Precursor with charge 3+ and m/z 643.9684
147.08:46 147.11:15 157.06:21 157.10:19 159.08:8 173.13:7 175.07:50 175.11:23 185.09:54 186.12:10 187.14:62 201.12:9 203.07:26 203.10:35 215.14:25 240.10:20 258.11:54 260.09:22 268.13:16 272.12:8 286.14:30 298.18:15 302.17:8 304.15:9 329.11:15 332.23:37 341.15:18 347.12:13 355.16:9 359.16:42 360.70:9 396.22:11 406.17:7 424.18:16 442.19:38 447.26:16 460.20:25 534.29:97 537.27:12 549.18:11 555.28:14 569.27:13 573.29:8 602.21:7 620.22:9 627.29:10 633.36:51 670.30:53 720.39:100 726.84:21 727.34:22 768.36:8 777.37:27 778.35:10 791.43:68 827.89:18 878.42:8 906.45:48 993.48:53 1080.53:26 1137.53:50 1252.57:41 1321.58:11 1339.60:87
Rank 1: SSTTTISDGSSDASVSDGKK
ID confidence: very strong
PTMs: none; Chemical formula: C75H128N22O37; Calculated monoisotopic mass: 1928.8811 Da; Intensity explained: 84%; Bond coverage: 17 of 19; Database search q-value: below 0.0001; Order taken from the database: G18-K19
Labelled peaks: 147.08 -> a(2) | 147.11 -> y(1) | 157.06 -> b(2)-18 | 159.08 -> int AS | 173.13 -> int IS-28 | 175.07 -> b(2) | 175.11 -> int TT-28 | 185.09 -> int TT-18 | 186.12 -> int GK | 187.14 -> int TI-28 | 201.12 -> int IS | 203.07 -> int SD | 203.10 -> int TT | 215.14 -> int TI | 258.11 -> b(3)-18 | 260.09 -> int SDG | 286.14 -> int TTT-18 | 302.17 -> int TIS | 304.15 -> int TTT | 332.23 -> y(3) | 347.12 -> int SDGS | 359.16 -> b(4)-18 | 360.70 -> y(7)^2+ | 396.22 -> y(8)^2+ | 447.26 -> y(4) | 460.20 -> b(5)-18 | 534.29 -> y(5) | 569.27 -> y(12)^2+ | 573.29 -> b(6)-18 | 633.36 -> y(6) | 670.30 -> y(14)^2+ | 720.39 -> y(7) | 726.84 -> y(15)^2+ | 768.36 -> y(16)-18^2+ | 777.37 -> y(16)^2+ | 791.43 -> y(8) | 827.89 -> y(17)^2+ | 878.42 -> y(18)^2+ | 906.45 -> y(9) | 993.48 -> y(10) | 1080.53 -> y(11) | 1137.53 -> y(12) | 1252.57 -> y(13) | 1321.58 -> y(14)-18 | 1339.60 -> y(14)

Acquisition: The sample was prepared from Arabidopsis thaliana. Sample details: material: seedlings; time: 8 days growth, 6 h biotin labelling; medium: liquid medium; extract: streptavidin-purified biotinylated proteins, on-bead trypsin digest. The proteins had been digested by trypsin. The mass spectrometer used for acquisition was Q Exactive Plus.